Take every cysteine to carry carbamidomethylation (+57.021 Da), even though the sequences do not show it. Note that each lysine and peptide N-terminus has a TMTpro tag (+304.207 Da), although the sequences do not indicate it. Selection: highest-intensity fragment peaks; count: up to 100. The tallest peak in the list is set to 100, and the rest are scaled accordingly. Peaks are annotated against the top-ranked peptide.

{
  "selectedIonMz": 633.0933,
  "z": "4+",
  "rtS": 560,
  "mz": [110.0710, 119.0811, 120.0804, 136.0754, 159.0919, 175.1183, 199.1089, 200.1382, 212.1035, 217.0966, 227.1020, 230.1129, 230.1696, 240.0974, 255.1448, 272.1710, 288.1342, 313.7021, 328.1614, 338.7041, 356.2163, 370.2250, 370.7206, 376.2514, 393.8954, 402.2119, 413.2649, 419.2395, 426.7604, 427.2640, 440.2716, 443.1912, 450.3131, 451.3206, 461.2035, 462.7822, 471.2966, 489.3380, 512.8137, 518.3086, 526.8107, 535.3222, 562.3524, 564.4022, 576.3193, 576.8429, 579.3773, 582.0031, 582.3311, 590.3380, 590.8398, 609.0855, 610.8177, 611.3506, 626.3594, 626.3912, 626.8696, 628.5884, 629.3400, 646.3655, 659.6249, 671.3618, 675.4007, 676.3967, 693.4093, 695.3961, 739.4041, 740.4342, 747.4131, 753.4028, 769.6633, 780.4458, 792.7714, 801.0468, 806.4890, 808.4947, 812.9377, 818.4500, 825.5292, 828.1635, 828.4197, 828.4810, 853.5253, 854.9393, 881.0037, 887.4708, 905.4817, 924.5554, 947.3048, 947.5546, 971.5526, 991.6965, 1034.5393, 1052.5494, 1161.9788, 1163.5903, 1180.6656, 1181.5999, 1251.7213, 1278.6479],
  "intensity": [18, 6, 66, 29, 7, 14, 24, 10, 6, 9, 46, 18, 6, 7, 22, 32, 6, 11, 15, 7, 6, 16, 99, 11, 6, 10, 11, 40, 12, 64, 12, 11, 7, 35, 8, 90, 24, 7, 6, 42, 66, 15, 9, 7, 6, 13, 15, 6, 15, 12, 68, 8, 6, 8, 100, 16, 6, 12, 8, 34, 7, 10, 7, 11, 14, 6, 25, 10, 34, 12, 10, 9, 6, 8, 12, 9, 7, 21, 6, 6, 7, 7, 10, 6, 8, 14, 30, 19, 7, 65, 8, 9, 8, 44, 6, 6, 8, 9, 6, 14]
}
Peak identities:
y1 175.12
y2 272.17
y3 419.24
y4 518.31
y5 646.37
y6 747.41
y7 818.45
y8 905.48
y9 1052.55
y10 1181.60
y11 1278.65
b1 376.25
b2 489.34
b3 626.39
b3^2+ 313.70
b4 740.43
b4^2+ 370.72
b5 853.53
b5^2+ 427.26
b6 924.56
b6^2+ 462.78
b7^2+ 526.81
b8 1180.67
b8^2+ 590.84
b9 1251.72
b9^2+ 626.36
b11^2+ 739.40
b12^2+ 812.94
y2-NH3 255.14
y3-NH3 402.21
y5-NH3 629.34
y8-H2O 887.47
y9-H2O 1034.54
y10-H2O 1163.59
b8-NH3^2+ 582.33
a5 825.53
prec-H2O^4+ 628.59
internal-PE-CO 199.11
internal-TQ-H2O 212.10
internal-PE 227.10
internal-TQ 230.11
internal-AQQ 328.16
internal-PEFS 461.20
imm H 110.07
imm F 120.08
Possible peptides:
1. ALHNLAQQAPEFSATQVFPR (99%)
Mods: only the fixed ones
Molecular formula: C108[13C]7H178N30[15N]2O32
Monoisotopic mass: 2528.3460 Da
Error: -0.8 ppm
Intensity explained: 67%
Backbone bonds with an ion: 19 of 19
Protein match: Tubulin-specific chaperone D (TBCD, Q9BTW9)
Position in protein: 586-605
Organism: Homo sapiens
Precursor neutral mass: 2528.344 Da
Residues whose order the peaks leave open: none

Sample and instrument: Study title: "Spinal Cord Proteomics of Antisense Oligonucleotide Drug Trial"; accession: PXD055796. The material is from Homo sapiens. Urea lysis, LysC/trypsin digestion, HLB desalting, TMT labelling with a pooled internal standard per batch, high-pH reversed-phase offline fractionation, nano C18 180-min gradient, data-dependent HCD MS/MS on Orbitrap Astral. Sample details: run type: fraction series; material: spinal cord tissue; extract: high-pH reversed-phase peptide fraction; fraction: 06. The peptides come from proteins digested with trypsin. The measurements used Orbitrap Astral as the mass spectrometer and HCD for fragmentation.